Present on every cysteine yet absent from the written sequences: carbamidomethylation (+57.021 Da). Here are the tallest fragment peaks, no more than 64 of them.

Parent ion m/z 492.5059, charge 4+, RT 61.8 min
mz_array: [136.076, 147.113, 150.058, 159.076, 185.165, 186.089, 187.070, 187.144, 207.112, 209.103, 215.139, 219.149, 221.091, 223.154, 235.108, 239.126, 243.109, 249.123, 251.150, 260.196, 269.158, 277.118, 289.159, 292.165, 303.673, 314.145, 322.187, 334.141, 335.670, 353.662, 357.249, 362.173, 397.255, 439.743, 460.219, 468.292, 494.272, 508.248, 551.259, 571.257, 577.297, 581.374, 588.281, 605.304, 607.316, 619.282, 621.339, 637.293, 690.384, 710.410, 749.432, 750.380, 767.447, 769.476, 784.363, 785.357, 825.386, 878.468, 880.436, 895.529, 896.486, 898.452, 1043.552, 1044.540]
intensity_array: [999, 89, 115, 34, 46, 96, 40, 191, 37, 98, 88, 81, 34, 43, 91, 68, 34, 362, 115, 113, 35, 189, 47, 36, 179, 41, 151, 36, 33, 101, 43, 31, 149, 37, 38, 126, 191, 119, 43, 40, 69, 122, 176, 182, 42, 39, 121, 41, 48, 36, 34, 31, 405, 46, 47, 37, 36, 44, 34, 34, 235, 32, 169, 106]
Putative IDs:
1) KYANQYGVFEGELAHIK (very high)
PTMs: none; Matched intensity: 66%; Cleavages seen: 12 of 16; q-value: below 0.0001; Protein's organism: Streptococcus mutans
Peak assignments:
136.076	Imm-Y
767.447	y7+
249.123	int(FE-CO)
896.486	y8+
277.118	int(FE)
605.304	b5+
588.281	b5-NH3+
1043.552	y9+
322.187	int(LAH)
397.255	y3+
468.292	y4+
581.374	y5+
251.150	int(HI)
260.196	y2+
209.103	int(AH)
235.108	int(YA)
147.113	y1+
239.126	b4++
878.468	y8-H2O+
223.154	int(HI-CO)
314.145	int(ANQ)
187.070	int(EG)
460.219	b4-NH3+
207.112	int(YA-CO)
439.743	y8-H2O++
825.386	b7+
334.141	int(FEG)
292.165	b2+
243.109	int(NQ)
221.091	int(YG)
749.432	y7-H2O+
159.076	int(EG-CO)

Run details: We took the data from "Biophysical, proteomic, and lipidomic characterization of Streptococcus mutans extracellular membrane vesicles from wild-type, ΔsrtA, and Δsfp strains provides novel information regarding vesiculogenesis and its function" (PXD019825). This one is from Streptococcus mutans serotype C. Recorded for this sample: material: cytoplasmic membrane; medium: Terleckyj defined medium; genotype: wild type. Cleaved with trypsin. MS instrument: Q Exactive HF.